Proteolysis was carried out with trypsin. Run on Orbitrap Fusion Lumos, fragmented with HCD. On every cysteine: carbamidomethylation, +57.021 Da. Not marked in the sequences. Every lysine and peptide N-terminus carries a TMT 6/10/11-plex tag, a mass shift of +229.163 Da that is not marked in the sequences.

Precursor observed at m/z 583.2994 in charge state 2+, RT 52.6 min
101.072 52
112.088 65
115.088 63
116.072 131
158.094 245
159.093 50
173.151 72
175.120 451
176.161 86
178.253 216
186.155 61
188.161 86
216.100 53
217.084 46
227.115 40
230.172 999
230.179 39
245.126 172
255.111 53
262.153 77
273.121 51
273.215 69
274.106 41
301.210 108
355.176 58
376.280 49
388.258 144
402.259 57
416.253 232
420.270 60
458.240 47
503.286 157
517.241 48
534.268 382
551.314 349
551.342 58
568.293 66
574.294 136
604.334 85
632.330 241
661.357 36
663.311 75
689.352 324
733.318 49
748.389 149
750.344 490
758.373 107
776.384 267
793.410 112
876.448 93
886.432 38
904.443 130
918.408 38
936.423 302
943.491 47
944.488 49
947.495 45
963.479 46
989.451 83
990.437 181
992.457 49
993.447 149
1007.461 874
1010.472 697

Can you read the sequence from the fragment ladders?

The precursor, m/z 583.2994 with charge state 2+, has neutral mass 1164.584 Da.

Stepping through the y ions from the C-terminus, beginning from water plus a proton (19.018):
y1 175.120: +156.102 = R
y2 262.153: +87.033 = S
y ion 534.268: +272.115 = a stretch that the mass alone does not identify
y ion 663.311: +129.043 = E
y ion 750.344: +87.033 = S
Subtract the last y ion from the whole peptide (MH+): 415.25 = W with the terminal +229.16

Start at 1.007 (a proton) and follow the b series from the N-terminus:
b1 416.253: +415.246 = W with the terminal +229.16
b2 503.286: +87.033 = S
b3 632.330: +129.044 = E
b4 689.352: +57.022 = G
b5 776.384: +87.032 = S
b6 904.443: +128.059 = Q
The last b ion falls 243.14 short of MH+ minus water, which corresponds to possibly R + S (order not shown)

So the match is WSEGSQSR, and its mass works out to 1164.573 Da.

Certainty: 0.99
Assignments: 230.17: whole tag, 750.34: y7, 175.12: y1, 534.27: y5, 689.35: b4, 776.38: b5, 158.09: y1-NH3, 632.33: b3, 416.25: b1, 245.13: y2-NH3, 503.29: b2, 748.39: a5, 388.26: a1, 574.29: precursor-H2O 2+, 904.44: b6, 758.37: b5-H2O, 876.45: a6, 604.33: a3, 262.15: y2, 663.31: y6, 112.09: immonium R-NH3, 255.11: int GSQ-H2O, 101.07: immonium Q, 273.12: int GSQ, 159.09: immonium W, 733.32: y7-NH3, 517.24: y5-NH3, 274.11: int SEG, 886.43: b6-H2O, 661.36: a4